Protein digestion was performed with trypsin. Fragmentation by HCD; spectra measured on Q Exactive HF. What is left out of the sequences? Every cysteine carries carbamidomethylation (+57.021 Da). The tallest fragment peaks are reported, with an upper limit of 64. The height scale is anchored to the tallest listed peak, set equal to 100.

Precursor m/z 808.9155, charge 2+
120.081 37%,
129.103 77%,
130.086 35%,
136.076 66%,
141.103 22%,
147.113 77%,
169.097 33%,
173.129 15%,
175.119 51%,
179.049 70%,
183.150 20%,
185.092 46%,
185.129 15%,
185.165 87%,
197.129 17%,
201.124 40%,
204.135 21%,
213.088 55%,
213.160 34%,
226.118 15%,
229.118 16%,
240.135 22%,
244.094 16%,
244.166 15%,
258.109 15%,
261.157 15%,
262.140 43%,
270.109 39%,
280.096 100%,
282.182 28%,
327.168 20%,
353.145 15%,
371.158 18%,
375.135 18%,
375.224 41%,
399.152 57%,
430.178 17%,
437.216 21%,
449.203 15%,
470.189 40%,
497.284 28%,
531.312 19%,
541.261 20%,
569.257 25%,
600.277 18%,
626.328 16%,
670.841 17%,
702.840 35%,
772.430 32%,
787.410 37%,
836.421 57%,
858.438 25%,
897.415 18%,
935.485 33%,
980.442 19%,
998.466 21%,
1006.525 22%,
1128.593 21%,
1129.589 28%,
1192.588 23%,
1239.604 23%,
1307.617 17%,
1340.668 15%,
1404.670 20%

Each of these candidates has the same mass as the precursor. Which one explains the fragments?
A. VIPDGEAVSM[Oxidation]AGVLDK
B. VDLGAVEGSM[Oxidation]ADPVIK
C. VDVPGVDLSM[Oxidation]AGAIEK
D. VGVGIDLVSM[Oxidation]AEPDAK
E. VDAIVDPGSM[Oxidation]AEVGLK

VIPDGEAVSM[Oxidation]AGVLDK, labeled A.

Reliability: confident, 99%
Assignments: 129.103 -> y_1-H2O | 130.086 -> y_1-NH3 | 147.113 -> y_1 | 185.165 -> a_2 | 213.160 -> b_2 | 258.109 -> int GEA | 262.140 -> y_2 | 270.109 -> int PDG | 375.224 -> y_3 | 399.152 -> int PDGE | 470.189 -> int PDGEA | 531.312 -> y_5 | 569.257 -> int PDGEAV | 670.841 -> y_14-CH4SO 2+ | 702.840 -> y_14 2+ | 836.421 -> y_8 | 935.485 -> y_9 | 1006.525 -> y_10 | 1128.593 -> y_12-CH4SO | 1129.589 -> y_12-CH4SO isotope | 1192.588 -> y_12 | 1307.617 -> y_13 | 1340.668 -> y_14-CH4SO | 1404.670 -> y_14